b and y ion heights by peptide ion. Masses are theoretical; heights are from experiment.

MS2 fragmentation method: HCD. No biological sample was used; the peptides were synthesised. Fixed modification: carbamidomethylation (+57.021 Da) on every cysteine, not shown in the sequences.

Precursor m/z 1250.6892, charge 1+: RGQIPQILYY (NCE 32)
342.188	34	b3
455.272	86	b4
680.384	27	b6
793.468	35	b7
796.424	100	y6
906.552	26	b8
1069.615	72	b9

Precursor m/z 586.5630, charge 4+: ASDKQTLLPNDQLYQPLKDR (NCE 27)
159.076	1	b2
175.119	3	y1
290.146	2	y2
314.692	2	y5++
316.156	1	b6++
372.698	5	b7++
402.198	1	b4
418.241	1	y3
429.240	2	b8++
460.253	2	y7++
496.260	53	y12+++
516.795	2	y8++
530.257	2	b5
533.954	4	y13+++
580.825	3	y9++
628.378	11	y5
631.305	11	b6
638.338	7	y10++
656.331	1	b12++
685.369	1	b18+++
695.360	9	y11++
729.059	1	y18+++
743.886	86	y12++
744.389	100	b7
756.436	3	y6
794.404	1	b14++
800.428	7	y13++
856.970	1	y14++
857.473	15	b8
919.500	3	y7
1032.584	1	y8
1160.642	1	y9

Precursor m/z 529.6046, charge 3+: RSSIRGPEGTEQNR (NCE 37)
175.119	42	y1
244.140	3	b2
273.635	1	y4++
289.162	7	y2
300.682	36	b5++
324.159	1	y5++
329.193	11	b6++
331.172	14	b3
352.670	1	y6++
377.720	3	b7++
417.220	36	y3
442.241	41	b8++
444.257	22	b4
465.717	11	y8++
470.752	9	b9++
494.228	4	y9++
521.275	23	b10++
546.263	21	y4
585.797	77	b11++
600.358	1	b5
628.821	7	y11++
647.311	16	y5
649.826	31	b12++
672.337	25	y12++
704.332	75	y6
706.847	46	b13++
715.853	100	y13++
833.375	19	y7
930.428	16	y8
987.449	29	y9

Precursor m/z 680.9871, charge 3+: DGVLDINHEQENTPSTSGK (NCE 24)
147.113	3	y1
173.056	7	b2
204.134	3	y2
272.124	39	b3
288.653	3	y6++
291.166	2	y3
385.208	5	b4
500.235	2	b5
576.299	20	y6
625.786	2	b11++
657.800	5	y12++
677.346	4	y7
714.821	11	y13++
733.331	4	b13++
771.363	13	y14++
791.389	5	y8
828.877	55	y15++
885.419	100	y16++
920.432	5	y9
934.953	4	y17++
1177.533	2	y11

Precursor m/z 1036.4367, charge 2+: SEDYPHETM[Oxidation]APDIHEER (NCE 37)
175.119	41	y1
217.082	36	b2
304.162	46	y2
332.109	100	b3
433.204	12	y3
495.172	8	b4
570.263	32	y4
683.347	87	y5
729.284	19	b6
789.354	14	y13++
858.326	16	b7
895.427	71	y7
959.374	7	b8
966.464	38	y8
1113.499	10	y9
1214.547	15	y10

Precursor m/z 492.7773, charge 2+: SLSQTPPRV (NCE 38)
118.086	2	y1
201.123	33	b2
234.650	9	y4++
274.187	5	y2
288.155	3	b3
371.240	15	y3
468.293	100	y4
569.341	57	y5
697.399	17	y6
784.431	73	y7

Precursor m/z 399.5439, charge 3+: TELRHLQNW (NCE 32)
205.097	24	y1
231.098	33	b2
319.140	3	y2
319.174	17	b5++
344.182	3	b3
375.716	13	b6++
439.746	28	b7++
496.767	11	b8++
500.283	48	b4
637.342	100	b5
750.426	41	b6
878.484	7	b7

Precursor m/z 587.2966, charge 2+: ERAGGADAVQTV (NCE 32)
118.086	12	y1
219.134	44	y2
347.193	5	y3
364.670	17	b8++
414.204	5	b9++
414.210	5	b4
471.231	2	b5
478.233	2	b10++
528.757	5	b11++
542.268	3	b6
657.295	49	b7
728.332	100	b8
827.401	88	b9
955.459	59	b10
1056.507	2	b11

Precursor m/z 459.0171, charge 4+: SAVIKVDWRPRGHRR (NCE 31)
159.076	15	b2
175.119	17	y1
258.145	11	b3
312.190	1	y7+++
371.229	3	b4
374.216	100	y8+++
384.889	1	b10+++
389.731	2	y6++
412.559	1	y9+++
445.582	5	y10+++
450.253	1	b8++
468.279	3	y3
488.280	33	y11+++
525.300	1	y4
525.975	56	y12+++
553.650	13	b14+++
558.997	38	y13+++
560.821	10	y8++
582.676	5	y14+++
598.392	1	b6
618.334	1	y9++
667.869	2	y10++
681.402	1	y5
713.419	10	b7
731.916	2	y11++

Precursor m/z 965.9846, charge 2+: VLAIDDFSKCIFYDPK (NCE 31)
147.113	10	y1
213.160	31	b2
244.166	100	y2
284.197	29	b3
359.193	5	y3
397.281	2	b4
512.308	1	b5
522.256	3	y4
579.287	1	y9++
627.335	2	b6
652.821	1	y10++
669.324	7	y5
710.334	2	y11++
767.848	2	y12++
774.403	1	b7
782.408	2	y6
824.390	4	y13++
859.908	7	y14++
861.435	1	b8
916.450	3	y15++
942.439	6	y7
989.530	1	b9
1070.534	3	y8
1149.561	4	b10
1157.566	6	y9
1262.645	3	b11
1304.634	4	y10
1409.713	2	b12
1419.661	3	y11
1534.688	8	y12
1572.777	1	b13
1647.772	2	y13
1687.804	9	b14
1718.809	2	y14

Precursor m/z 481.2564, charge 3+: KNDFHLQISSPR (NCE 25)
175.119	2	y1
243.145	1	b2
272.172	6	y2
280.164	1	y5++
321.653	19	b5++
344.193	4	y6++
358.172	16	b3
359.204	10	y3
378.195	16	b6++
400.735	9	y7++
442.225	37	b7++
446.236	52	y4
469.264	13	y8++
498.767	11	b8++
505.241	3	b4
542.283	3	b9++
542.799	41	y9++
559.320	67	y5
585.799	1	b10++
600.312	19	y10++
642.299	38	b5
657.333	100	y11++
687.378	49	y6
755.383	10	b6
800.462	18	y7
883.442	3	b7
937.521	2	y8

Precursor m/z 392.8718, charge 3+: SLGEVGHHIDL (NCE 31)
132.102	62	y1
201.123	100	b2
247.129	64	y2
395.714	33	y7++
488.746	26	y9++
497.272	60	y4
634.331	19	y5
691.352	63	y6
790.421	45	y7